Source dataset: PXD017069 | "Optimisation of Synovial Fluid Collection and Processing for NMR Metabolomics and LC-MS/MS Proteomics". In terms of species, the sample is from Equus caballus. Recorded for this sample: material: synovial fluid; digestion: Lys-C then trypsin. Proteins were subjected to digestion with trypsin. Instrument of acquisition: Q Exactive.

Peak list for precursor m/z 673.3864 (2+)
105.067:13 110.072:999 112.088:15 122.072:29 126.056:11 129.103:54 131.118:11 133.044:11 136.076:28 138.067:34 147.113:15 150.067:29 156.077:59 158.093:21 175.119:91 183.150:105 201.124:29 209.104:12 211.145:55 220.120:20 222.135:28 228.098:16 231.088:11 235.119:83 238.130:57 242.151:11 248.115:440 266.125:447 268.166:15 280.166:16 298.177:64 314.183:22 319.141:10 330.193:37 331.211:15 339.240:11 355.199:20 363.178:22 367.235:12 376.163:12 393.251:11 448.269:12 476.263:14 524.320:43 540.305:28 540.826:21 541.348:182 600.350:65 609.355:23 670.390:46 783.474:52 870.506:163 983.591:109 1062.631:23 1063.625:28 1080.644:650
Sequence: GAHPLSIEPIGVR
Certainty: very strong
Modifications: none | Chemical formula: C60H100N18O17 | Intensity explained: 89% | Backbone bonds with an ion: 9 of 12 | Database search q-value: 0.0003 | Source protein: Ceruloplasmin (CP, F6PQ46) | Residues: 468-480 | Taxon: Equus caballus | Neutral mass: 1344.758 Da | Order not fixed by the main ion series: G1-A2, P9-I10, G11-V12
Labelled peaks:
105.067 13 ?
110.072 999 imm H
112.088 15 imm R-NH3
122.072 29 ?
126.056 11 ?
129.103 54 ?
131.118 11 ?
133.044 11 ?
136.076 28 ?
138.067 34 ?
147.113 15 ?
150.067 29 ?
156.077 59 ?
158.093 21 y1-NH3
175.119 91 y1
183.150 105 int PL-CO
201.124 29 int LS
209.104 12 int AH
211.145 55 int PL
220.120 20 ?
222.135 28 ?
228.098 16 ?
231.088 11 ?
235.119 83 int HP
238.130 57 a3
242.151 11 ?
248.115 440 b3-H2O
266.125 447 b3
268.166 15 int PIG
280.166 16 int PLS-H2O
298.177 64 int PLS
314.183 22 y3-NH3
319.141 10 ?
330.193 37 ?
331.211 15 y3
339.240 11 ?
355.199 20 ?
363.178 22 b4
367.235 12 int PIGV
376.163 12 ?
393.251 11 ?
448.269 12 a5
476.263 14 b5
524.320 43 y5-NH3
540.305 28 int PLSIE
540.826 21 y10²⁺
541.348 182 y5
600.350 65 y11-H2O²⁺
609.355 23 y11²⁺
670.390 46 y6
783.474 52 y7
870.506 163 y8
983.591 109 y9
1062.631 23 y10-H2O
1063.625 28 y10-NH3
1080.644 650 y10